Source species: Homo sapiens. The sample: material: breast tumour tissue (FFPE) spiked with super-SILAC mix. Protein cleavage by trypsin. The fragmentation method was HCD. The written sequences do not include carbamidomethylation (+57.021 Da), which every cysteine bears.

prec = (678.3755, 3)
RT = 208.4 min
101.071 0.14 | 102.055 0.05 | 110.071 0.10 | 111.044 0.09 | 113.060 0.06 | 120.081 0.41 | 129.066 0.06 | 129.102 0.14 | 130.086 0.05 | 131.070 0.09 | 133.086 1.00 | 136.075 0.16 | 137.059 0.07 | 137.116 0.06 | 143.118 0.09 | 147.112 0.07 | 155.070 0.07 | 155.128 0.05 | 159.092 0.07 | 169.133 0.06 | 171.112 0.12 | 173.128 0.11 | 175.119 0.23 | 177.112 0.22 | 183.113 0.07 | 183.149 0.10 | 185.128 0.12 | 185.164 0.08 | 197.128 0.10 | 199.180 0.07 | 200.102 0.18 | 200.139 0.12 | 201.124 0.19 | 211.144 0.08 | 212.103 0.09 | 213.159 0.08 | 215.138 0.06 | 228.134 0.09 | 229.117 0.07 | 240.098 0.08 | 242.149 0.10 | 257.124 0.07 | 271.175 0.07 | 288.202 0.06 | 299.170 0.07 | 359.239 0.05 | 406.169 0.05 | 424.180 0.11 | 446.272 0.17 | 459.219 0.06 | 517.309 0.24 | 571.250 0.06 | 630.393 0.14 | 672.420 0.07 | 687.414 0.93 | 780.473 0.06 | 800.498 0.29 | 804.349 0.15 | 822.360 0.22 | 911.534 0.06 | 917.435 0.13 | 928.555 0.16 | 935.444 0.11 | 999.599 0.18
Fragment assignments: 687.414 is y7 | 120.081 is F immonium | 800.498 is y8 | 517.309 is y5 | 175.119 is y1 | 822.360 is b7 | 201.124 is internal DL-CO | 999.599 is y10 | 200.102 is internal AQ | 446.272 is y4 | 928.555 is y9 | 804.349 is b7-H2O | 630.393 is y6 | 101.071 is a1 | 917.435 is b8-H2O | 185.128 is internal LA | 171.112 is internal VA | 935.444 is b8 | 242.149 is internal QL | 143.118 is internal VA-CO | 240.098 is b2-NH3 | 213.159 is internal LV | 185.164 is internal LV-CO | 299.170 is internal VAQ | 257.124 is b2 | 229.117 is internal DL | 271.175 is y2-NH3 | 911.534 is y9-NH3 | 459.219 is b4 | 288.202 is y2 | 359.239 is y3
Sequences that fit:
1) QQTTFTDLVAQLGLASALR - high
Mods: none